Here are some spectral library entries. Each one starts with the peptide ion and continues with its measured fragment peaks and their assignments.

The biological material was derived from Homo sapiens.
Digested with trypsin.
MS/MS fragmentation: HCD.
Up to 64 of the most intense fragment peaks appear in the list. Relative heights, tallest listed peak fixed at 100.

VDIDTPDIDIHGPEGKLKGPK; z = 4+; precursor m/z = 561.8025
201.124 [100]
850.969 [79] [y16++]
567.650 [68] [y16+++]
129.103 [68] [y1-H2O+]
229.119 [56]
223.108 [47]
159.077 [46]
215.103 [46] [b2+]
737.454 [41]
717.394 [40]
187.108 [40] [a2+]
1010.614 [38] [y10+]
169.098 [37]
802.444 [36] [y15++]
187.072 [34]
441.200 [28] [internal-PDID]
744.927 [28] [y14++]
660.857 [27]
537.269 [27]
213.087 [27]
301.187 [26] [y3+]
120.081 [25]
959.512 [25]
630.877 [24] [y12++]
574.336 [23] [y11++]
688.390 [22] [y13++]
189.087 [22]
110.072 [21] [Imm-H]
147.113 [21] [y1+]
136.076 [21]
316.114 [20]
217.082 [20]
901.985 [20] [y17++ iso1]
505.805 [19] [y10++]
157.134 [17]
959.998 [16]
616.823 [16]
691.338 [15] [internal-PDIDIH]
532.289 [15]
1147.656 [14] [y11+]
959.001 [14] [y18++]
144.066 [14]
344.146 [14] [internal-DID]
953.575 [14] [y9+]
901.487 [14] [y17++]
102.055 [13] [Imm-E]
175.119 [13]
244.165 [13] [y2+]
272.124 [13]
390.199 [13]
596.810 [13]
556.625 [12]
601.332 [12] [y17+++]
244.093 [11]
841.960 [11] [y16-H2O++]
737.325 [11]
645.367 [11]
727.479 [11] [y7+]
808.359 [11]
201.088 [11]
155.081 [10]
949.997 [10] [y18-H2O++]
848.392 [10]
748.363 [9]
Conf.: very strong, 99%

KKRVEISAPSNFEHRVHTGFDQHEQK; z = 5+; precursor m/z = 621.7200
618.519 [100] [parent-NH3^5 iso1]
618.719 [95] [parent-NH3^5 iso2]
618.320 [83] [parent-NH3^5]
731.682 [66] [y18+++]
618.920 [53] [parent-NH3^5 iso3]
456.785 [34] [b8++]
618.123 [31] [parent-H2O^5]
615.117 [30]
745.130 [27]
549.263 [24]
129.103 [24] [b2++]
745.381 [21]
614.914 [21]
615.319 [21]
740.628 [20]
726.009 [20]
549.514 [20]
448.274 [19] [b8-NH3++]
549.013 [19]
744.878 [18]
912.569 [18] [b8+]
809.894 [18] [y13++]
545.256 [16] [y9++]
740.878 [16]
110.072 [16] [Imm-H]
120.082 [15] [Imm-F]
669.340 [15] [y5+]
540.261 [15] [y13+++]
605.845 [15] [b11++]
614.721 [14]
541.272 [13] [y4+]
784.362 [13] [y6+]
258.145 [12] [y2-NH3+]
708.360 [12]
812.756 [12] [b21+++]
672.703 [12] [b17+++]
663.711 [12]
615.512 [12]
708.611 [12]
988.457 [11] [y8+]
363.754 [10]
377.751 [10] [b6++]
762.860 [10]
421.270 [10] [b7++]
699.335 [10] [y17+++]
523.309 [9]
275.173 [9] [y2+]
740.370 [9]
874.420 [9] [y14++]
755.700 [9]
386.203 [9] [y3-H2O+]
725.681 [8]
442.788 [8]
257.160 [8] [y2-H2O+]
610.320 [8]
754.498 [7] [b6+]
147.113 [7] [y1+]
931.433 [7] [y7+]
606.337 [7]
948.443 [7]
856.104 [7]
704.351 [7]
895.534 [7] [b8-NH3+]
610.073 [6]
Conf.: very strong, 99%

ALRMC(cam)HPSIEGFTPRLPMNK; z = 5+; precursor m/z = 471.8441
120.081 [100] [Imm-F]
428.248 [89] [y7++]
468.221 [56] [b8-H2O++]
477.226 [53] [b8++]
769.359 [49] [b6+]
626.800 [49] [b11++]
129.102 [42] [y1-H2O+]
478.772 [38] [y8++]
102.055 [32] [Imm-E]
524.763 [31] [b9-H2O++]
371.187 [25]
147.113 [24] [y1+]
580.815 [24] [y10++]
519.771 [22]
385.184 [18] [b6++]
533.766 [16] [b9++]
130.087 [15] [y1-NH3+]
261.156 [14] [y2+]
709.385 [13] [internal-PRLPMN]
736.427 [12]
855.491 [11] [y7+]
571.808 [11] [y10-H2O++]
686.836 [11]
136.076 [11]
598.289 [10] [b10++]
741.365 [10] [a6+]
571.324 [10]
177.102 [10] [internal-GF-CO]
460.279 [9]
617.794 [9] [b11-H2O++]
226.118 [9]
595.339 [9] [internal-PRLPM]
347.193 [9]
419.736 [9] [y7-NH3++]
636.328 [9] [y11-H2O++]
686.333 [8]
710.369 [8]
510.765 [8]
254.161 [8] [internal-PR]
205.098 [8] [internal-GF]
110.071 [8] [Imm-H]
628.297 [7]
454.714 [7]
185.092 [7] [internal-PS]
244.130 [7] [y2-NH3+]
433.711 [6] [b7++]
456.758 [6]
632.301 [6] [b5+]
604.307 [6] [a5+]
221.129 [6]
774.413 [6]
157.097 [6] [internal-PS-CO]
454.222 [6]
552.302 [6] [y9++]
157.134 [6] [a2+]
463.228 [6]
489.249 [5] [y4+]
458.235 [5]
573.360 [5]
696.384 [5]
677.322 [5]
186.089 [5]
130.050 [5]
484.245 [5]
Conf.: very strong, 99%